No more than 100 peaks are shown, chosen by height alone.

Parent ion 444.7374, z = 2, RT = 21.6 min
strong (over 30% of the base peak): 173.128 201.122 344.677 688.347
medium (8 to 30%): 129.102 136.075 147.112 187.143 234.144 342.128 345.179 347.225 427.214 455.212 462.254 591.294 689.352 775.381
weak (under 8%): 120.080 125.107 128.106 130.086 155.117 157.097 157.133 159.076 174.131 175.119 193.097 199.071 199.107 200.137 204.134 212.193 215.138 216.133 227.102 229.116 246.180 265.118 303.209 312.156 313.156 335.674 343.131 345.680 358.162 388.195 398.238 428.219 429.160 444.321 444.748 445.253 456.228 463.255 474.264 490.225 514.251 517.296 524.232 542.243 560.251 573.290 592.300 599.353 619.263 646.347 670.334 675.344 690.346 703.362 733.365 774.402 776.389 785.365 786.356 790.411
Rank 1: LSPEDISK
P(correct): 99%
Mods: none | Chemical formula: C38H65N9O15 | Theoretical neutral mass: 887.4600 Da | Backbone bonds with an ion: 7 of 7 | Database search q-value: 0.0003 | From protein: AP-3 complex subunit beta (apb-3, O45718) | Taxon: Caenorhabditis elegans
Fragment annotation: y(1) +K 147.112 | y(2) +S 234.144 | y(3) +I 347.225 | y(4) +D 462.254 | y(5) +E 591.294 | y(6) +P 688.347 | y(6)²⁺ 344.677 | y(7) +S 775.381 | y(7)²⁺ 388.195 | b(2) +LS 201.122 | b(4) +PE 427.214 | b(5) +D 542.243 | y(1)-H2O 129.102 | y(1)-NH3 130.086 | y(2)-H2O 216.133 | y(5)-H2O 573.290 | y(6)-H2O 670.334 | y(6)-H2O²⁺ 335.674 | b(5)-H2O 524.232 | a(2) 173.128 | a(5) 514.251 | PE-CO internal 199.107 | PE internal 227.102 | DI internal 229.116 | PED internal 342.128 | EDI internal 358.162 | SPED internal 429.160 | PEDI internal 455.212 | a(2) isotope 174.131 | PED internal isotope 343.131 | y(6)²⁺ isotope 345.179 | y(6)²⁺ 2nd isotope 345.680 | b(4) isotope 428.219 | y(4) isotope 463.255 | y(5) isotope 592.300 | y(6) isotope 689.352 | y(7) isotope 776.389

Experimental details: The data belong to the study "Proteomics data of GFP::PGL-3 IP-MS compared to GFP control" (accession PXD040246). Species of origin: Caenorhabditis elegans. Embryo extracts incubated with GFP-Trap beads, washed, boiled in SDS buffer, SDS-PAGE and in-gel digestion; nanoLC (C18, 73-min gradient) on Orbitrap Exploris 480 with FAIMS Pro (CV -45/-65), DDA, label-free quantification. The enzyme used for digestion was trypsin. Acquisition details: instrument Orbitrap Exploris 480, fragmentation HCD.